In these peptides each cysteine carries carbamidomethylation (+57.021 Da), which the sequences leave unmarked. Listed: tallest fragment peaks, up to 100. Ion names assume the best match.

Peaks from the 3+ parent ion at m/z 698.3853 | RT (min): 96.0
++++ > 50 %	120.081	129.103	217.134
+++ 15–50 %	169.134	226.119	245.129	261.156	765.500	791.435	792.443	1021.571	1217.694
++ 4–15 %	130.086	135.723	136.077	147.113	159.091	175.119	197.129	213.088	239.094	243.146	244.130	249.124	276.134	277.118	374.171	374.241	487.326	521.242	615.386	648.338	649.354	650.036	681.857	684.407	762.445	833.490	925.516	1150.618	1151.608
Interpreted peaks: y1 +K (147.113); y2 +N (261.156); y3 +I (374.241); y4 +L (487.326); y5 +Q (615.386); y7 +AF (833.490); y9 +ST (1021.571); y11 +PV (1217.694); b2 +FP (245.129); b4 +FE (521.242); y1-H2O (129.103); y1-NH3 (130.086); y2-H2O (243.146); y2-NH3 (244.130); a2 (217.134); internal PV-CO (169.134); internal PV (197.129); internal FE-CO (249.124); internal FQ (276.134); internal FE (277.118); internal PFE (374.171); imm F (120.081)
Candidates, best first:
* FPFELNKPVSTAFQLINK [0.99]
PTMs: none
Molecular formula: C100H153N23O26
Error: -0.8 ppm
Backbone bonds with an ion: 10 of 17
Protein match: MSP domain-containing protein (LOC101248682, A0A3Q7GQ43)
Position in protein: 17-34
Species: Solanum lycopersicum
Measured neutral mass: 2092.134 Da

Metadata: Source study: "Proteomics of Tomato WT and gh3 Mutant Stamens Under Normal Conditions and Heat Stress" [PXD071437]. The specimen is from Solanum lycopersicum. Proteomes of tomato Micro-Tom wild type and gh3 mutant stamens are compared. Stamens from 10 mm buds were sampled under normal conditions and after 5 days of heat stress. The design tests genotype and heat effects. The sample: strain: Micro-Tom; material: stamens from 10 mm floral buds. Protease: trypsin. The spectra were recorded on Q Exactive.